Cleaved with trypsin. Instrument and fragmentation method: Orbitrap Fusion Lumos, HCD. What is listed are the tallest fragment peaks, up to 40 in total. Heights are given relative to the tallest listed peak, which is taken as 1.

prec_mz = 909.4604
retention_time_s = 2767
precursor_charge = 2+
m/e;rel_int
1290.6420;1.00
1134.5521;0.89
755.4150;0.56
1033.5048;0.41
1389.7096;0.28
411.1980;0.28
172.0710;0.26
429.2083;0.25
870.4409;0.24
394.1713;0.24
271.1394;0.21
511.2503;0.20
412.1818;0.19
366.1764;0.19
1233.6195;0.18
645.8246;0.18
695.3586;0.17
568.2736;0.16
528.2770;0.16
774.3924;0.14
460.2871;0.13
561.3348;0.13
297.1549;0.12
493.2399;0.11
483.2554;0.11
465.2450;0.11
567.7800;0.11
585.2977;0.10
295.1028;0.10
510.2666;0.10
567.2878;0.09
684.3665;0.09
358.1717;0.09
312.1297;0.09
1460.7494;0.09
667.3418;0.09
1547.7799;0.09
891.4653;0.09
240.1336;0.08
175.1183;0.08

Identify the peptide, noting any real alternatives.
GNVSAVGVTYDGHTALTR
Match confidence: firm, 99%

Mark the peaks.
1290.6420	y12+
1134.5521	y10+
755.4150	y7+
1033.5048	y9+
1389.7096	y13+
411.1980	b5-H2O+
172.0710	b2+
429.2083	b5+
870.4409	y8+
271.1394	b3+
511.2503	b6-NH3+
412.1818	b5-NH3+
1233.6195	y11+
645.8246	y12++
695.3586	y13++
568.2736	b7-NH3+
528.2770	b6+
774.3924	y15++
460.2871	y4+
561.3348	y5+
567.7800	y10++
585.2977	b7+
510.2666	b6-H2O+
567.2878	b7-H2O+
684.3665	b8+
358.1717	b4+
1460.7494	y14+
667.3418	b8-NH3+
1547.7799	y15+
175.1183	y1+

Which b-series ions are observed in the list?
b2, b3, b4, b5, b6, b7 and b8.

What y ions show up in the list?
y1, y4, y5, y7, y8, y9, y10, y11, y12, y13, y14 and y15.

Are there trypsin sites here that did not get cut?
Missed cleavages: none.